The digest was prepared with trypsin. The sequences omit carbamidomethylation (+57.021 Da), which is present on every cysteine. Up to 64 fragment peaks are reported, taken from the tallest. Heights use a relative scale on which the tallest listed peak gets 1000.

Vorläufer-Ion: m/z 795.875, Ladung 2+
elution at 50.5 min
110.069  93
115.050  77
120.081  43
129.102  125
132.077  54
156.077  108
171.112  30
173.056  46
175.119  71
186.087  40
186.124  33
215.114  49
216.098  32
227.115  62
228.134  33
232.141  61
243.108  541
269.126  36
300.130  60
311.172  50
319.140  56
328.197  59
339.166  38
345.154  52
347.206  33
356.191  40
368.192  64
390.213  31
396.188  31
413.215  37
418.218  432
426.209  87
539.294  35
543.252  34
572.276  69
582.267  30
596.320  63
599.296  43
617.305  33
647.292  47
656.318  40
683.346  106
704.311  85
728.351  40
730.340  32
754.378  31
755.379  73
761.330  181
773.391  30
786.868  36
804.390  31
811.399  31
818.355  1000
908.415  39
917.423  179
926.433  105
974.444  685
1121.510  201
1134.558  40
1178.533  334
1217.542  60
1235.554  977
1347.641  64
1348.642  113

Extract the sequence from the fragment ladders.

The precursor m/z of 795.875 at charge 2+ translates to a neutral mass of 1589.735 Da.

y ladder (C-terminus first), start = water + proton (19.018):
y1 175.119: +156.101 = R
y2 232.141: +57.022 = G
y3 418.218: +186.077 = W
y(n) 647.292: +229.074 = perhaps D + N (order unknown)
y(n) 704.311: +57.019 = G
y(n) 761.330: +57.019 = G
y(n) 818.355: +57.025 = G
y(n) 917.423: +99.068 = V
y(n) 974.444: +57.021 = G
y(n) 1121.510: +147.066 = F
y(n) 1178.533: +57.023 = G
y(n) 1235.554: +57.021 = G
y(n) 1348.642: +113.088 = L/I
Mass difference, last y ion to MH+: 242.10 = perhaps N + Q (order unknown)

b ions read from the N-terminal end; the starting point is a proton (1.007):
b(n) 115.050: +114.043 = maybe N, or G + G
b(n) 243.108: +128.058 = Q
b(n) 356.191: +113.083 = L/I
b(n) 413.215: +57.024 = G
b(n) 617.305: +204.090 = perhaps F + G (order unknown)
b(n) 773.391: +156.086 = perhaps R, or G + V (order unknown)

The steps fix [114.043 Da]QLGGFGVGGG[229.074 Da]WGR, where a mass stands for residues that they leave open. L is written for L/I.

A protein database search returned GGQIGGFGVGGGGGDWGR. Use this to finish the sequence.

114.043: GG, 114.043 by calculation
229.074: GGD, 229.070 by calculation
Peptide mass: 1589.734 Da (calculated).

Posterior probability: 99%
Peak annotations:
mz,ion
115.05,b(2)
120.08,imm F
171.11,int. IG
173.06,int. GD
175.12,y(1)
186.09,int. GQ
215.11,a(3)
228.13,int. IGG
232.14,y(2)
243.11,b(3)
319.14,int. GGFG
328.20,a(4)
339.17,b(4)-NH3
356.19,b(4)
396.19,b(5)-NH3
413.22,b(5)
418.22,y(3)
599.30,b(7)-H2O
617.31,b(7)
647.29,y(6)
656.32,b(8)-H2O
704.31,y(7)
730.34,y(16)-NH3++
755.38,b(9)-H2O
761.33,y(8)
773.39,b(9)
786.87,precursor-H2O++
818.36,y(9)
917.42,y(10)
974.44,y(11)
1121.51,y(12)
1178.53,y(13)
1217.54,y(14)-H2O
1235.55,y(14)
1348.64,y(15)